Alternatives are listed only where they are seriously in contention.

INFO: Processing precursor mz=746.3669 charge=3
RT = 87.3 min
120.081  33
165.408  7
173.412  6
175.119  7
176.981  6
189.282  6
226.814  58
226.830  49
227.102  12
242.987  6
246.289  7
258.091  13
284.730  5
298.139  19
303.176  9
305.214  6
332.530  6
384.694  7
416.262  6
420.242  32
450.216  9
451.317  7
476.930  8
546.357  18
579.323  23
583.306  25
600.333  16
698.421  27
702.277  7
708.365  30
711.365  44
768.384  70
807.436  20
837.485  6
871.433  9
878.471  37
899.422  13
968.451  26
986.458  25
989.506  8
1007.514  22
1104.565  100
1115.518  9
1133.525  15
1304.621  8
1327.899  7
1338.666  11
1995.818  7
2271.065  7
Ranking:
#1 (tmtpro)-DYQGMSFPEAVEYLAGR: 0.99
Modified residues: a TMTpro tag on the N-terminus
Chemical formula: C94[13C]7H150N22[15N]2O31S
Calculated monoisotopic mass: 2236.0795 Da
Cleavages seen: 15 of 16
Source protein: DNA primase (dnaG, Q6MR58)
Residues: 76-92
Neutral mass: 2236.079 Da
Order taken from the database: A15-G16
Peak assignments:
- 1104.565: y10+
- 768.384: b4+
- 711.365: b3+
- 878.471: y8+
- 120.081: imm F
- 420.242: b1+
- 708.365: y6+
- 968.451: b6-H2O+
- 583.306: b2+
- 986.458: b6+
- 579.323: y5+
- 1007.514: y9+
- 807.436: y7+
- 298.139: int(PEA)
- 1133.525: b7+
- 899.422: b5+
- 227.102: int(PE)
- 1338.666: y12+
- 303.176: y3+
- 871.433: a5+
- 1115.518: b7-H2O+
- 989.506: y9-H2O+
- 175.119: y1+
- 416.262: y4+
- 305.214: intact tag

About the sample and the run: The sample comes from Bdellovibrio bacteriovorus HD100. Sample details: strain: HD100 and K-12 MG1655; material: cell pellet; genotype: wild type; medium: Ca/HEPES buffer. The sample was digested using trypsin. The experiment used Orbitrap Fusion Lumos as its mass spectrometer.